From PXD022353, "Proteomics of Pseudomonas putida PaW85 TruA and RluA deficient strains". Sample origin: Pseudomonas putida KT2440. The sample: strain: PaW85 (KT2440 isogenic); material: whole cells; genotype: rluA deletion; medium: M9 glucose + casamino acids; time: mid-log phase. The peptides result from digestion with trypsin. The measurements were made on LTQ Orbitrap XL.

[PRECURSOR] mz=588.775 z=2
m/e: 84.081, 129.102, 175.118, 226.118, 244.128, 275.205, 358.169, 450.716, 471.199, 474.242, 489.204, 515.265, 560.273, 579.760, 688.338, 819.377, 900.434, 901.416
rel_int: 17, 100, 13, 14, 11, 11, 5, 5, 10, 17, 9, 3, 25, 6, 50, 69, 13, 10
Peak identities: imm. K-NH3 = 84.081; y1 = 175.118; internal DK = 244.128; b4 = 358.169; b5-H2O = 471.199; y7²⁺ = 474.242; b5 = 489.204; y4 = 560.273; parent-H2O²⁺ = 579.760; y5 = 688.338; y6 = 819.377
Possible peptides:
#1 GGDKMQQQER, very high, 99%
PTMs: none
Calculated monoisotopic mass: 1175.5353 Da
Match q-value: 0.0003
From protein: Skp-like protein (PP_1600, Q88MH1)
Position in protein: 75-84
Protein's organism: Pseudomonas putida
Neutral mass: 1175.535 Da
Residues the ladder does not order: G1-D3, Q7-E9